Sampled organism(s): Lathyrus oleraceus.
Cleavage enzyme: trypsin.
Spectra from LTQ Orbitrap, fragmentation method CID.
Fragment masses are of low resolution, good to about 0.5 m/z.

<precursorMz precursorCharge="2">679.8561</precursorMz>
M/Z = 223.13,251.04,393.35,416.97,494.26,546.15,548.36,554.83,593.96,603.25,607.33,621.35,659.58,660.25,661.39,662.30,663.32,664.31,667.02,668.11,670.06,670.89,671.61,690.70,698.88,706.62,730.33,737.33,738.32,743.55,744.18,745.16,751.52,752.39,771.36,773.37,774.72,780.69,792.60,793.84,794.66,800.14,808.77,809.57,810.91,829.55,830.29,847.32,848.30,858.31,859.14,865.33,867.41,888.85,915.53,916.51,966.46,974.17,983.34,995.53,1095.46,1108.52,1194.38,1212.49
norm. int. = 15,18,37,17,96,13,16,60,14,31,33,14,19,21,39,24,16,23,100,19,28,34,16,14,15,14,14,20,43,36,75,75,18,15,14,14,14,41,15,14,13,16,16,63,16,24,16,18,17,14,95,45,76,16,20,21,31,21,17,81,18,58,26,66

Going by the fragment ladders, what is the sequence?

Precursor neutral mass is 1357.698 Da (m/z 679.8561, charge state 2+).

y series from the C-terminal end, starting value H2O + H+ (19.018):
y? 393.35: +374.33 = a gap, not read here
y? 494.26: +100.91 = T
y? 607.33: +113.07 = L/I
y? 738.32: +130.99 = M
y? 867.41: +129.09 = E
y? 995.53: +128.12 = K/Q
y? 1108.52: +112.99 = L/I
From the last y ion to the whole peptide (MH+): 250.18 = a gap that may be C + F, or C + M(+15.99), or H + L/I, or S + Y (this step gives no order)

b series, N-terminal end first, starting from the mass of a proton (1.007):
b2 251.04: +250.03 = a gap that may be C + F, or C + M(+15.99), or H + L/I, or S + Y (this step gives no order)
b? 621.35: +370.31 = a gap, not read here
b? 865.33: +243.98 = a gap that may be D + E, or F + P, or L/I + M, or M(+15.99) + P (this step gives no order)
b? 966.46: +101.13 = T
b? 1212.49: +246.03 = a gap that may be D + M, or F + V, or M(+15.99) + V (this step gives no order)
Delta (MH+ - H2O - last b): 128.20 = K/Q

Reading, N- to C-terminus: {250.03}L(K/Q)EMLT{246.03}(K/Q) (unresolved stretches are given as masses). Read L as L or I.

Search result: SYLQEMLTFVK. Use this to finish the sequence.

Gap 250.03 -> SY (250.095)
Gap 246.03 -> FV (246.137)
Total: 1357.695 Da calculated, 1357.698 Da from the precursor.

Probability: 99%
Marked peaks: 393.35 = y3, 494.26 = y4, 607.33 = y5, 738.32 = y6, 867.41 = y7, 995.53 = y8, 1108.52 = y9, 554.83 = y9 2+, 251.04 = b2, 621.35 = b5, 865.33 = b7, 966.46 = b8, 1212.49 = b10, 603.25 = b5-H2O, 847.32 = b7-H2O, 1095.46 = b9-H2O, 223.13 = a2, 670.89 = p-H2O 2+